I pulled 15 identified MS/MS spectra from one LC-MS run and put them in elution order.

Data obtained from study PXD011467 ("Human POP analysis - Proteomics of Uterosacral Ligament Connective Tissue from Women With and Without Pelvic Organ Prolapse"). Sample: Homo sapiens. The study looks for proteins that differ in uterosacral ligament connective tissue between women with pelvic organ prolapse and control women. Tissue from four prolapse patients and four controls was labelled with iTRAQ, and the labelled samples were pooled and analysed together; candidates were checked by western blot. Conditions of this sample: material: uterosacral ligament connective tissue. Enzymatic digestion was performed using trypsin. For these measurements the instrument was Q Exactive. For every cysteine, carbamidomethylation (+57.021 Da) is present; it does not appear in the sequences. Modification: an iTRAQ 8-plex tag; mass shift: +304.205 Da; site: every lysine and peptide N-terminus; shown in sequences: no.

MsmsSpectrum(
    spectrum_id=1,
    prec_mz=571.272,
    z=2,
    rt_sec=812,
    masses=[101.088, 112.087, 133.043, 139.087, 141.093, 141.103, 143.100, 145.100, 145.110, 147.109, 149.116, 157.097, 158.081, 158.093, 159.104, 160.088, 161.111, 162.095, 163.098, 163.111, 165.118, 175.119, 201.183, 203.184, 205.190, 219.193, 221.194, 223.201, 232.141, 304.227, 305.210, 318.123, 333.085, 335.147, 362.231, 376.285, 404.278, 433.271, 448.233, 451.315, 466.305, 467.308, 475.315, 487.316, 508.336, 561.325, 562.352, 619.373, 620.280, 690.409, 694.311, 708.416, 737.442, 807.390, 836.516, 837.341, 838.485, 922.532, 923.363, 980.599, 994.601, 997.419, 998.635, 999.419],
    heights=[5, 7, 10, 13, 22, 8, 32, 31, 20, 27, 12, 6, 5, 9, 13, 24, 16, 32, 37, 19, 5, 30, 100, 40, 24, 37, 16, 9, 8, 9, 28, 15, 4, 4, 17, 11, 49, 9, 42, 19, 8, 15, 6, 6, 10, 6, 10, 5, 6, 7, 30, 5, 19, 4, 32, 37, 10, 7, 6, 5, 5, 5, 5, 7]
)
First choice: GCGDLCR
Est. probability: 0.90
Bond coverage: 5 of 6
Explained peaks:
ion	m/z
y_1	175.119
y_2	335.147
y_3	448.233
y_5	620.280
b_1	362.231
b_4	694.311
b_5	807.390
y_1-NH3	158.093
y_2-NH3	318.123
imm R-NH3	112.087
imm C(cam)	133.043
intact tag	305.210

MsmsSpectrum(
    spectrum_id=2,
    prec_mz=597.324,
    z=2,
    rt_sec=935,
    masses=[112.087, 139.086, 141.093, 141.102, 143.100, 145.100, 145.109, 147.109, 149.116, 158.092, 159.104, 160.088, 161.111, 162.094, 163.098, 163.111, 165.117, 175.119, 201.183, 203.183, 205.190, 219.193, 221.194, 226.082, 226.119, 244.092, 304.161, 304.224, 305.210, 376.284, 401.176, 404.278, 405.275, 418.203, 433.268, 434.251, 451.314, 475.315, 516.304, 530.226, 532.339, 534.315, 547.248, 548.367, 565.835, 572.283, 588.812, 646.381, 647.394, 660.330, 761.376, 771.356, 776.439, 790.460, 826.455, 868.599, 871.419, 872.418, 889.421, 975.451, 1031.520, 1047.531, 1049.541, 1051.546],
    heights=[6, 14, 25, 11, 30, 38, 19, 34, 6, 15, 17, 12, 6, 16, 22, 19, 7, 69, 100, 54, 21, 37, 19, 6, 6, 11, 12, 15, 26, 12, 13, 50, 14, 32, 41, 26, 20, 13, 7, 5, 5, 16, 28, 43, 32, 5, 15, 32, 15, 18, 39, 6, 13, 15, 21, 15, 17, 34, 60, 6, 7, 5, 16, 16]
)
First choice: QTLENER
Est. probability: 0.99
Bond coverage: 6 of 6
Explained peaks:
ion	m/z
y_1	175.119
y_2	304.161
y_3	418.203
y_4	547.248
y_5	660.330
y_6	761.376
b_1	433.268
b_2	534.315
b_3	647.394
b_4	776.439
y_1-NH3	158.092
y_3-NH3	401.176
y_4-NH3	530.226
b_2-H2O	516.304
a_1	405.275
parent-NH3(2+)	588.812
imm R-NH3	112.087
intact tag	305.210

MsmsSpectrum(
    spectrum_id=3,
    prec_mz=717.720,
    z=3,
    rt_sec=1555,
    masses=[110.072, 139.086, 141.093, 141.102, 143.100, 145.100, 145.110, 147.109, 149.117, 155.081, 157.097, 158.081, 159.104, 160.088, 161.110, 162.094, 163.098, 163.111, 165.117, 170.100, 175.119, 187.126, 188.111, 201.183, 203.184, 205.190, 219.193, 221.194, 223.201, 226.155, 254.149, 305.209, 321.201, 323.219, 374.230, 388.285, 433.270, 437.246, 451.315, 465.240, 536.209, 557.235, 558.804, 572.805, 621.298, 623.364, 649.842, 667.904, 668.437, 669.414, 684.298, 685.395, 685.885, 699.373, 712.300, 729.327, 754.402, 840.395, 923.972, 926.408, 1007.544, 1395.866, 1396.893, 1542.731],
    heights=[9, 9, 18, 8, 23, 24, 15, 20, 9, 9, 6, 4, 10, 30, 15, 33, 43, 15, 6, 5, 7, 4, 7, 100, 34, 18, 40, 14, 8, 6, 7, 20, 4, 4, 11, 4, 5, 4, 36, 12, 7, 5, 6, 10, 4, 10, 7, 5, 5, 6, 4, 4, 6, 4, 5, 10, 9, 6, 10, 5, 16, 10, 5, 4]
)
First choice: CSCKPGVMGDK
Est. probability: 0.90
Bond coverage: 7 of 10
Explained peaks:
ion	m/z
y_1	451.315
y_3	623.364
y_4	754.402
y_7	1007.544
b_1	465.240
b_3	712.300
b_4(2+)	572.805
b_6(2+)	649.842
b_7(2+)	699.373
a_1	437.246
intact tag	305.209

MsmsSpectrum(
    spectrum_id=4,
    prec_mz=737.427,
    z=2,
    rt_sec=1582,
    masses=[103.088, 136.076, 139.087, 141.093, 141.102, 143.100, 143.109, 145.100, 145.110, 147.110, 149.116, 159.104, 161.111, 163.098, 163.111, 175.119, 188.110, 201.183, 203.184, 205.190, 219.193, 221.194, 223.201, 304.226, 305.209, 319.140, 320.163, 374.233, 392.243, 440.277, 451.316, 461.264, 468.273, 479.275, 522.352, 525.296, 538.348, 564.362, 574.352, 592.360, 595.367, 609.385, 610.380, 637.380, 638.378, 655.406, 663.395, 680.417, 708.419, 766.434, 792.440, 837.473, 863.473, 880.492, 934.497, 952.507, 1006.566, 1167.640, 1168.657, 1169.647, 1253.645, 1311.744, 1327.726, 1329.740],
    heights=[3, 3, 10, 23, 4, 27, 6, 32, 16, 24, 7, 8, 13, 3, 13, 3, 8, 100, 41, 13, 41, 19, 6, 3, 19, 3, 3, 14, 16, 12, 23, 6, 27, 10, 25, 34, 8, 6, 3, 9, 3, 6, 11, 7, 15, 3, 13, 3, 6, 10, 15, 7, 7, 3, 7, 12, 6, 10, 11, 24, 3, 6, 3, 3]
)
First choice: YGIQADAK
Est. probability: 0.99
Bond coverage: 7 of 7
Explained peaks:
ion	m/z
y_1	451.316
y_2	522.352
y_3	637.380
y_4	708.419
b_1	468.273
b_2	525.296
b_3	638.378
b_4	766.434
b_5	837.473
b_6	952.507
b_6-H2O	934.497
a_1	440.277
a_3	610.380
imm Y	136.076
intact tag	305.209

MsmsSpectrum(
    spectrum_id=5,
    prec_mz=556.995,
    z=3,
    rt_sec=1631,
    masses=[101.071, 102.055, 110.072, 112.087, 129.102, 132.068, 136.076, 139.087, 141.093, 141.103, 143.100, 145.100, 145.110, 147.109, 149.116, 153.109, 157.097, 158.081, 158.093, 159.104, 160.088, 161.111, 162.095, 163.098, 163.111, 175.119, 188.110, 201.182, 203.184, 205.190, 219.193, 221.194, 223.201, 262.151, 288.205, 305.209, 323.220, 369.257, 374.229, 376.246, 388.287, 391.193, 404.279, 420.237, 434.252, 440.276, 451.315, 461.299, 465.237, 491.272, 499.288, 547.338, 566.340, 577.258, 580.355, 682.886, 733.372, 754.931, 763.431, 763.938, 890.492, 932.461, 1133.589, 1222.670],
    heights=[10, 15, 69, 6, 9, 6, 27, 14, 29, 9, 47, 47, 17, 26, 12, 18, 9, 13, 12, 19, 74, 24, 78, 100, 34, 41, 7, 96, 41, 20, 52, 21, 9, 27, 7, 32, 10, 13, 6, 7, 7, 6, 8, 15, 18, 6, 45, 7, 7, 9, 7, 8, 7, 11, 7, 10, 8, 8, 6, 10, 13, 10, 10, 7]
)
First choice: KLLEGEESR
Est. probability: 0.90
Bond coverage: 5 of 8
Explained peaks:
ion	m/z
y_1	175.119
y_2	262.151
y_3	391.193
y_5	577.258
y_8	932.461
b_1(2+)	369.257
y_1-NH3	158.093
imm E	102.055
imm R-NH3	112.087

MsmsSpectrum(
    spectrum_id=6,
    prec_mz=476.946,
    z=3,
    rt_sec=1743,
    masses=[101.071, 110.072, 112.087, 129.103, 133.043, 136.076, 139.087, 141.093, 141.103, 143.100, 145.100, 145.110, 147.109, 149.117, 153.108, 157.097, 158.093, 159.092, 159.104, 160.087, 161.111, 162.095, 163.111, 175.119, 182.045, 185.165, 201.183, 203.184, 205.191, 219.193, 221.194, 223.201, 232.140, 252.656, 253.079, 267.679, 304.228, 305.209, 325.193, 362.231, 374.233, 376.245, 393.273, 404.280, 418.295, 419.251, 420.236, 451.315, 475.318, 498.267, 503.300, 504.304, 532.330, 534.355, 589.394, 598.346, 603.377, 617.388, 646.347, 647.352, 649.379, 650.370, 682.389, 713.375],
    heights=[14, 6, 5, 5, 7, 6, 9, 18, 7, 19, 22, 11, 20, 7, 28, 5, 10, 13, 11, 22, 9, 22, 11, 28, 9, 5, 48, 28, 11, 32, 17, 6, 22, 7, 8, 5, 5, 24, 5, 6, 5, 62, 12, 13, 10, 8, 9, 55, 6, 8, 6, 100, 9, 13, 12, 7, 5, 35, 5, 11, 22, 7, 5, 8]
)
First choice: AQLVDM[Oxidation]K
Est. probability: 0.99
Bond coverage: 6 of 6
Explained peaks:
ion	m/z
y_1	451.315
y_2	598.346
y_3	713.375
b_1	376.245
b_2	504.304
b_3	617.388
y_2-CH4SO	534.355
y_3-CH4SO	649.379
a_3	589.394
imm Q	101.071
intact tag	305.209

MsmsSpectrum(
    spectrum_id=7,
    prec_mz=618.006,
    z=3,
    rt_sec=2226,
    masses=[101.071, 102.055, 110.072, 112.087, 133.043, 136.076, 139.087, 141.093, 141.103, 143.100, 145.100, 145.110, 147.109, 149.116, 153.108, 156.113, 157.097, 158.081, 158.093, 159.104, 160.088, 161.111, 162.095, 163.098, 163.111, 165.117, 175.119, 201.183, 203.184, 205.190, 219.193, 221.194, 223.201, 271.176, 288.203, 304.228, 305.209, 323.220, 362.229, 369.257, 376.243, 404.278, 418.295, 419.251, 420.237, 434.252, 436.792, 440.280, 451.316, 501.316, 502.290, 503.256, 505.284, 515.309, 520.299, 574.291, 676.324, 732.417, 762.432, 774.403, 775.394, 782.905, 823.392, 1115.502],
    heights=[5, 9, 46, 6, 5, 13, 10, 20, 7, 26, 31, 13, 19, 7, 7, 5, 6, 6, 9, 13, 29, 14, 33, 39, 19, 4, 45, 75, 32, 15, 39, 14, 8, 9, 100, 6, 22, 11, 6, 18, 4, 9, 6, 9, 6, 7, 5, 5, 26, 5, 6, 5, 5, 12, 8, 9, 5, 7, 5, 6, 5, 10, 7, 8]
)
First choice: KYEFGESDLR
Est. probability: 0.99
Bond coverage: 5 of 9
Explained peaks:
ion	m/z
y_1	175.119
y_2	288.203
y_6	676.324
y_7	823.392
y_9	1115.502
b_1(2+)	369.257
b_3(2+)	515.309
b_8(2+)	782.905
y_1-NH3	158.093
y_2-NH3	271.176
b_8-NH3(2+)	774.403
imm E	102.055
imm R-NH3	112.087
imm Y	136.076

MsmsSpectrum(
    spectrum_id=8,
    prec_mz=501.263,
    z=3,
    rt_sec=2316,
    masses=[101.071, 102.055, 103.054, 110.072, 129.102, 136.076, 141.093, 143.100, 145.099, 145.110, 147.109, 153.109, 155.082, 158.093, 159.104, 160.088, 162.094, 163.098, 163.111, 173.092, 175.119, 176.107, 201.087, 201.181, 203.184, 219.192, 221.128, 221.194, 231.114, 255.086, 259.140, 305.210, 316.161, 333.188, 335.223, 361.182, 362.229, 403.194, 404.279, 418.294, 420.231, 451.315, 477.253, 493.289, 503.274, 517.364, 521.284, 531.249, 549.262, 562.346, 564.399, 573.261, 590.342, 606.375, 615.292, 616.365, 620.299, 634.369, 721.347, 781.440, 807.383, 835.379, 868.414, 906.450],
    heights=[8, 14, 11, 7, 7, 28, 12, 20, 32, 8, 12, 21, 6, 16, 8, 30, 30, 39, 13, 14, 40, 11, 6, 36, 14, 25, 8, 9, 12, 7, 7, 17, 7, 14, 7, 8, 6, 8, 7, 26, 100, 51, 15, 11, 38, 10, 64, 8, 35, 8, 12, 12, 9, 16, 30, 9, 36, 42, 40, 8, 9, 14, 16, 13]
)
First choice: DTLFTAESGTR
Est. probability: 0.99
Bond coverage: 7 of 10
Explained peaks:
ion	m/z
y_1	175.119
y_3	333.188
y_5	549.262
y_6	620.299
y_7	721.347
y_8	868.414
b_2	521.284
b_3	634.369
b_4	781.440
y_1-NH3	158.093
y_2-NH3	259.140
y_3-NH3	316.161
y_4-NH3	403.194
y_5-H2O	531.249
b_2-H2O	503.274
b_3-H2O	616.365
a_2	493.289
a_3	606.375
TA-H2O internal	155.082
TA internal	173.092
AE internal	201.087
imm E	102.055
intact tag	305.210

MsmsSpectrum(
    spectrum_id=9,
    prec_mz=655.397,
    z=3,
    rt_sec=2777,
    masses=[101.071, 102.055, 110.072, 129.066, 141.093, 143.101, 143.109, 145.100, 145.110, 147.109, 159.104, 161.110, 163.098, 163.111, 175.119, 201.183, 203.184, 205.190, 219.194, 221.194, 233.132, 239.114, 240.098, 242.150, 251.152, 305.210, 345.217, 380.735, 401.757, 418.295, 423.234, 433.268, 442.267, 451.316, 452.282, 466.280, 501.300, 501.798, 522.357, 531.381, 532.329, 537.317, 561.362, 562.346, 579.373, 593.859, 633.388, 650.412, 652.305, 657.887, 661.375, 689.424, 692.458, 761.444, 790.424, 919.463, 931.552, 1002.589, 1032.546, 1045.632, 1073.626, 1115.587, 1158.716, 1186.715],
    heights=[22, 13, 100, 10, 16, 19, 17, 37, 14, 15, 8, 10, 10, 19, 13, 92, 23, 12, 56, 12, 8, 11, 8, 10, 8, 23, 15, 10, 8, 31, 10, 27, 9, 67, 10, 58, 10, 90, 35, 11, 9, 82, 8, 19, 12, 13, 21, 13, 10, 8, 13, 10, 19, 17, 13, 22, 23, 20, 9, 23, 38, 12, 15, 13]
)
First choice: RVELEAALQQAK
Est. probability: 0.99
Bond coverage: 9 of 11
Explained peaks:
ion	m/z
y_1	451.316
y_2	522.357
y_3	650.412
b_3	689.424
b_3(2+)	345.217
b_4(2+)	401.757
b_5	931.552
b_5(2+)	466.280
b_6	1002.589
b_6(2+)	501.798
b_7	1073.626
b_7(2+)	537.317
b_8	1186.715
b_8(2+)	593.859
b_9(2+)	657.887
y_3-NH3	633.388
y_4-NH3	761.444
a_7	1045.632
a_8	1158.716
imm Q	101.071
imm E	102.055

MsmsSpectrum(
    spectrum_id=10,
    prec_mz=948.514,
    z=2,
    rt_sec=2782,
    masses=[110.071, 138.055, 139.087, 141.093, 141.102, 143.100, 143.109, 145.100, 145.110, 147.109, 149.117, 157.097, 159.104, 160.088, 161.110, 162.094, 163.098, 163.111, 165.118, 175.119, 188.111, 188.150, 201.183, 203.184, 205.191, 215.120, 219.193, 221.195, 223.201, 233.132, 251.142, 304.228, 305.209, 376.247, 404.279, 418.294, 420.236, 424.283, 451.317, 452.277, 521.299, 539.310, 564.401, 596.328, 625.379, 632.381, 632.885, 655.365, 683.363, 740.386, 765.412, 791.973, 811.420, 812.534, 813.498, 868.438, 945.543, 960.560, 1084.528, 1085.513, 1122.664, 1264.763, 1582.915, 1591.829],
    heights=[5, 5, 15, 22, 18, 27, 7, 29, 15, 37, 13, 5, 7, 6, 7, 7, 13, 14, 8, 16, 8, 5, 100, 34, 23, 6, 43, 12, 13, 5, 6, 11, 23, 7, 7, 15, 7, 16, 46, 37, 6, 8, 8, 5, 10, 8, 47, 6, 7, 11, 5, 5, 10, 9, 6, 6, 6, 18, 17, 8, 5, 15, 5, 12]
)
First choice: FSGSGAGTDFTLK
Est. probability: 0.99
Bond coverage: 10 of 12
Explained peaks:
ion	m/z
y_1	451.317
y_2	564.401
b_1	452.277
b_2	539.310
b_3	596.328
b_4	683.363
b_5	740.386
b_6	811.420
b_7	868.438
b_9	1084.528
b_2-H2O	521.299
a_1	424.283
a_4	655.365
intact tag	305.209

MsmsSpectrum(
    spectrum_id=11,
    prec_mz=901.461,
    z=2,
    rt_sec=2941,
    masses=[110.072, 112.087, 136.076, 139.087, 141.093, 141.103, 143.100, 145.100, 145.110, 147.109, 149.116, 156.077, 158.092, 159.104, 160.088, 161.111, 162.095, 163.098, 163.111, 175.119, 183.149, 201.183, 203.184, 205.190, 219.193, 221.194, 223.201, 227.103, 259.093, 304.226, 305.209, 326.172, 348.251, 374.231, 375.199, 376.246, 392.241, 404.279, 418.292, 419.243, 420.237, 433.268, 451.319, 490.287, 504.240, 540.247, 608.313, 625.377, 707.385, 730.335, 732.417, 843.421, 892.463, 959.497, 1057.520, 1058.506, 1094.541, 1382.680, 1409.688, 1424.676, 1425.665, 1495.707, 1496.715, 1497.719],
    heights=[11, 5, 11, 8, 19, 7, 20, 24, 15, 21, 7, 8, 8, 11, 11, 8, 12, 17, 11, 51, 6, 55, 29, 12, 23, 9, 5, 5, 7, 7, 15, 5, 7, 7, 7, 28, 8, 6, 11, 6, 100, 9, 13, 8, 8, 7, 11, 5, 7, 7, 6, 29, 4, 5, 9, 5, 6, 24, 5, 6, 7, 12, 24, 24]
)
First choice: DPIDVDLPEEAER
Est. probability: 0.99
Bond coverage: 7 of 12
Explained peaks:
ion	m/z
y_1	175.119
y_3	375.199
y_4	504.240
y_6	730.335
y_7	843.421
y_9	1057.520
y_12	1382.680
b_1	420.237
b_6	959.497
y_1-NH3	158.092
a_1	392.241
parent-H2O(2+)	892.463
PID internal	326.172
imm R-NH3	112.087

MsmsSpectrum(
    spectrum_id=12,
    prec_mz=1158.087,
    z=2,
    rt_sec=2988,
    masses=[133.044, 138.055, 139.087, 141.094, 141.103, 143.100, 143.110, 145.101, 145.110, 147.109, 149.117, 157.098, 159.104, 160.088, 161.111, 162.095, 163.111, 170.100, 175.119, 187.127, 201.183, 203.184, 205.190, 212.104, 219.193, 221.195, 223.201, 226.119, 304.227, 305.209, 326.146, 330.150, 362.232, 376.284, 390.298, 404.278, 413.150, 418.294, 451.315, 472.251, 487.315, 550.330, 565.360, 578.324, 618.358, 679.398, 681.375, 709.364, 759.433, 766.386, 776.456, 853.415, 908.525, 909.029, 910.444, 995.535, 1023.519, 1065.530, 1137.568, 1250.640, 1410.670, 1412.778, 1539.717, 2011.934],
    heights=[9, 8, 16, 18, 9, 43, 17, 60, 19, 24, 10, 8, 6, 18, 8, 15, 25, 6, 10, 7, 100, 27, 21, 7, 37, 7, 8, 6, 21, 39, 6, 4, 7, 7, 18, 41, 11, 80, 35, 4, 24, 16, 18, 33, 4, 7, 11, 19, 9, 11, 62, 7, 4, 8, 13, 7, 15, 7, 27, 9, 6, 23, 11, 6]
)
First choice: LCMGSGLNLCEPNNK
Est. probability: 0.99
Bond coverage: 14 of 14
Explained peaks:
ion	m/z
y_1	451.315
y_2	565.360
y_3	679.398
y_4	776.456
y_6	1065.530
b_1	418.294
b_2	578.324
b_3	709.364
b_4	766.386
b_5	853.415
b_6	910.444
b_7	1023.519
b_8	1137.568
b_9	1250.640
b_10	1410.670
b_11	1539.717
y_4-NH3	759.433
a_1	390.298
a_2	550.330
a_3	681.375
PNN internal	326.146
imm C(cam)	133.044
intact tag	305.209

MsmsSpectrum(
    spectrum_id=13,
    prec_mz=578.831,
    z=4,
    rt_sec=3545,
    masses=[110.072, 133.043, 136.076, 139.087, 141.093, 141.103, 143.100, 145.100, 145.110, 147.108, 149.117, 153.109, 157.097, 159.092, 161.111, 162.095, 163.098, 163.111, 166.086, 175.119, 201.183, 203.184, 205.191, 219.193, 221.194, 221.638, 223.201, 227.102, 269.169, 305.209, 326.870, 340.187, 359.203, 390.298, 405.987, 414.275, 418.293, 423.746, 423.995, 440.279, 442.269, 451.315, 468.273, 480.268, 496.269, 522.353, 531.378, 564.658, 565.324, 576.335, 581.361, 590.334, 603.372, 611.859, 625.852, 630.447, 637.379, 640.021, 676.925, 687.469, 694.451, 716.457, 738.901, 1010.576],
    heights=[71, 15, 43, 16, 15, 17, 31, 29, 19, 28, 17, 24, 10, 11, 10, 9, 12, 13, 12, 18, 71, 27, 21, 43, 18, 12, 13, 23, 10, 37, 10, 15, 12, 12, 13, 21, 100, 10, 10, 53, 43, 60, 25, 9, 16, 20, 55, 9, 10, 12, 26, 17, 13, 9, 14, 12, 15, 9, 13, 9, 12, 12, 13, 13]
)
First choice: LIVGLMRPPAYCDAK
Est. probability: 0.99
Bond coverage: 8 of 14
Explained peaks:
ion	m/z
y_1	451.315
y_2	522.353
y_3	637.379
b_1	418.293
b_2	531.378
b_3	630.447
b_4	687.469
b_10(2+)	676.925
a_1	390.298
imm C(cam)	133.043
imm Y	136.076
intact tag	305.209

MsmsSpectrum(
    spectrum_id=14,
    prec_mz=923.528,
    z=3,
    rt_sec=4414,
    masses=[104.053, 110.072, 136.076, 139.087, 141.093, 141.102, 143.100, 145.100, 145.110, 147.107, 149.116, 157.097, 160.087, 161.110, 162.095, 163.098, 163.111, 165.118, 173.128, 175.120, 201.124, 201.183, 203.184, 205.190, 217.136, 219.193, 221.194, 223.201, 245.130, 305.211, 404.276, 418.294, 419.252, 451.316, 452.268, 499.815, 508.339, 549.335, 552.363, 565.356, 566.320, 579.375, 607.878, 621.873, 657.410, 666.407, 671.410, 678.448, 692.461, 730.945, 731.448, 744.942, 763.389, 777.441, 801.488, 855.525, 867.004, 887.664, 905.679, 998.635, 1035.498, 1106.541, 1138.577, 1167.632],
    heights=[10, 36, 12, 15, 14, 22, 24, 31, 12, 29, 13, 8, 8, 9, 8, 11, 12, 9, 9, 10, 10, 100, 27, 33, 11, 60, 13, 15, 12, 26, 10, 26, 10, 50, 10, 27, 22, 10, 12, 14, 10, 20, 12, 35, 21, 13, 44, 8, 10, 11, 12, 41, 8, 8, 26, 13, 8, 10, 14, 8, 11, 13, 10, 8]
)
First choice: FNKPFVFLMIEQNTK
Est. probability: 0.99
Bond coverage: 10 of 14
Explained peaks:
ion	m/z
y_1	451.316
y_2	552.363
y_3	666.407
y_7	1167.632
b_2	566.320
b_3	998.635
b_3(2+)	499.815
b_5(2+)	621.873
b_6(2+)	671.410
b_7(2+)	744.942
b_8(2+)	801.488
b_9(2+)	867.004
y_4-NH3	777.441
imm M	104.053
intact tag	305.211
Apparently also in the isolation window: IMNGEADAMSLDGGFVYIAGK (3+), giving y_2 508.339, b_2 549.335, y_3 579.375, y_4 692.461, y_5 855.525, b_8 1106.541

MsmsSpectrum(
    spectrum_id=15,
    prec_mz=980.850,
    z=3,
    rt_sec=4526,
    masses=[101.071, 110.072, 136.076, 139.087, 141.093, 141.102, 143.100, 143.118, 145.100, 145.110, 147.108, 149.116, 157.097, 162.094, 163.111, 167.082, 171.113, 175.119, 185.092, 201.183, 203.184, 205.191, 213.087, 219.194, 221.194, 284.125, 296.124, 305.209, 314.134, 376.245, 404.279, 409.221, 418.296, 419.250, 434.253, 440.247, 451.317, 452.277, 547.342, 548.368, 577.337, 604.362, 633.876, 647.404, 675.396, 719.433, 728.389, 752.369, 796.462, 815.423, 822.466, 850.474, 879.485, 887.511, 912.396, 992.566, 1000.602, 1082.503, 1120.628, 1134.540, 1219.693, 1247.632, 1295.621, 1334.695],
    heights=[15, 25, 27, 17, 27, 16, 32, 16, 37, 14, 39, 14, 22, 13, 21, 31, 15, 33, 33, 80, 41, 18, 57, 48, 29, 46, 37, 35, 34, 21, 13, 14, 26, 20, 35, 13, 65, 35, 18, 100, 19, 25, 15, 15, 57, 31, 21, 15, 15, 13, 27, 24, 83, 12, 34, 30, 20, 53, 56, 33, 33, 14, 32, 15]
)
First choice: ELGAFGLQVPSELGGVGLCNTQYAR
Est. probability: 0.90
Bond coverage: 15 of 24
Explained peaks:
ion	m/z
y_1	175.119
y_3	409.221
y_6	752.369
y_7	912.396
y_9	1082.503
y_12	1295.621
b_1	434.253
b_2	547.342
b_3	604.362
b_4	675.396
b_5	822.466
b_6	879.485
b_7	992.566
b_8	1120.628
b_9	1219.693
a_4	647.404
PSE-H2O internal	296.124
PSE internal	314.134
imm Q	101.071
imm Y	136.076